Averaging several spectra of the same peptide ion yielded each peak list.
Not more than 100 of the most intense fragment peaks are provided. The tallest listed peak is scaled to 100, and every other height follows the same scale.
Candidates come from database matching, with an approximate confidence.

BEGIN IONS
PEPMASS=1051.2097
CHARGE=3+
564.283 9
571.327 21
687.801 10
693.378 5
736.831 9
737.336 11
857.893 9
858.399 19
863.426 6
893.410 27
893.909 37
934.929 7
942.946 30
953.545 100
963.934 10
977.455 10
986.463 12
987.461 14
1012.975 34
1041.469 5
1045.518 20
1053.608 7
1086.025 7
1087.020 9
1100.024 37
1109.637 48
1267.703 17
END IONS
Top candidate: AVGGFVTHC[+57.0215]GWNSVLEAVSAGVPLATWPLR
Est. probability: 0.90
Modified residues: carbamidomethylation on C9 | Theoretical neutral mass: 3150.6073 Da | Cleavages seen: 7 of 29 | Order taken from the database: A1-V14, L15-E16, S19-A20, G21-V22, P23-T26, W27-R30
Fragment ions: {"953.545": "y8", "1109.637": "y10", "1100.024": "b22++", "893.909": "b17++ iso1", "1012.975": "b20-H2O++", "942.946": "b18++", "893.410": "b17++", "571.327": "y4", "1045.518": "p-NH3+++", "858.399": "b16++ iso1", "1267.703": "y12", "737.336": "b14++ iso1", "977.455": "b19-H2O++", "857.893": "b16++", "736.831": "b14++"}

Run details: Sample: Zea mays. Fragmentation mode: CID.